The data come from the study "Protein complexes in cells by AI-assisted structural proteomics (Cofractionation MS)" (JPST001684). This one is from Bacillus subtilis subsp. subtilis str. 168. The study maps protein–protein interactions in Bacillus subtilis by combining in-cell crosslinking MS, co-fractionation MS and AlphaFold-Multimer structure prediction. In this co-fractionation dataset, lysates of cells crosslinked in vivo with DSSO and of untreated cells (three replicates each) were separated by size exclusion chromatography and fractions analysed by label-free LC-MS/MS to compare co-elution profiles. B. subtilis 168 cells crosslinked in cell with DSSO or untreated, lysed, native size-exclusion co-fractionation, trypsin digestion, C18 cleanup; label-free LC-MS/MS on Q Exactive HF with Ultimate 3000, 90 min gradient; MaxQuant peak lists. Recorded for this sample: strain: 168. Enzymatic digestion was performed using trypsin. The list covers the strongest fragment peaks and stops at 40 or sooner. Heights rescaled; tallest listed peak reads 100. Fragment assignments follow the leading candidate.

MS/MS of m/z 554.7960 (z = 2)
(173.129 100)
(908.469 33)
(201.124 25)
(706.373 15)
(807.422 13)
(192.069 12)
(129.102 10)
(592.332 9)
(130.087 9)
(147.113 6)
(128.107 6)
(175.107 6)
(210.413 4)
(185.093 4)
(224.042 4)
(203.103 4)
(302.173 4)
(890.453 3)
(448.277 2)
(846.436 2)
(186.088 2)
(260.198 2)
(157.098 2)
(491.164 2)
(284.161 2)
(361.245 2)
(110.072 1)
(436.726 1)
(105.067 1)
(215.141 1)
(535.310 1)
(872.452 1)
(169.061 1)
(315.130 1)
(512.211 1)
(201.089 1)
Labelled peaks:
147.11 y1
260.20 y2
361.25 y3
448.28 y4
535.31 y5
592.33 y6
706.37 y7
807.42 y8
908.47 y9
201.12 b2
302.17 b3
129.10 y1-H2O
130.09 y1-NH3
890.45 y9-H2O
284.16 b3-H2O
173.13 a2
175.11 int(TT-CO)
185.09 int(TT-H2O)
203.10 int(TT)
215.14 int(IT)
Match: SITTNGSSTIK (99%)
Calculated monoisotopic mass: 1107.5772 Da
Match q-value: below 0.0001
Measured neutral mass: 1107.577 Da
Stretches of unproven order: S1-I2